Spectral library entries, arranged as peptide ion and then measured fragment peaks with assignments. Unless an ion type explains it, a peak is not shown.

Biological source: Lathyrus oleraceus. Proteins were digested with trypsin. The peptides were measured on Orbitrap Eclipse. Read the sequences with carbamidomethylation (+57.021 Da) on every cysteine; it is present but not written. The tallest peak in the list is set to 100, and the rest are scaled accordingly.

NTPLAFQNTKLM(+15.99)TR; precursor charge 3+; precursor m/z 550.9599
120.081 11 <imm F>
175.119 7 <y1>
183.149 34 <internal PL-CO>
188.103 27 <a2>
199.108 7 <internal TP>
211.144 17 <internal PL>
216.098 15 <b2>
282.182 17 <internal PLA>
296.125 5 <b3-NH3>
423.203 6 <y3>
472.286 8 <y4-CH4SO>
479.263 48 <b5-H2O>
495.264 5 <y8-H2O²⁺>
495.758 8 <y8-NH3²⁺>
504.269 9 <y8²⁺>
536.287 17 <y4>
544.956 16 <precursor-H2O³⁺>
545.279 6 <precursor-NH3³⁺>
545.806 9 <y9-CH4SO²⁺>
577.804 28 <y9²⁺>
581.322 24 <y10-CH4SO²⁺>
604.318 5 <y10-H2O²⁺>
613.323 83 <y10²⁺>
637.864 17 <y11-CH4SO²⁺>
664.379 10 <y5>
669.864 51 <y11²⁺>
686.391 39 <y12-CH4SO²⁺>
709.875 5 <y12-NH3²⁺>
718.390 100 <y12²⁺>
765.428 9 <y6>
815.471 11 <y7-CH4SO>
879.470 22 <y7>
943.530 10 <y8-CH4SO>
1007.527 16 <y8>
1090.597 9 <y9-CH4SO>
1154.597 11 <y9>
1161.634 8 <y10-CH4SO>
1225.633 8 <y10>
Conf.: almost certain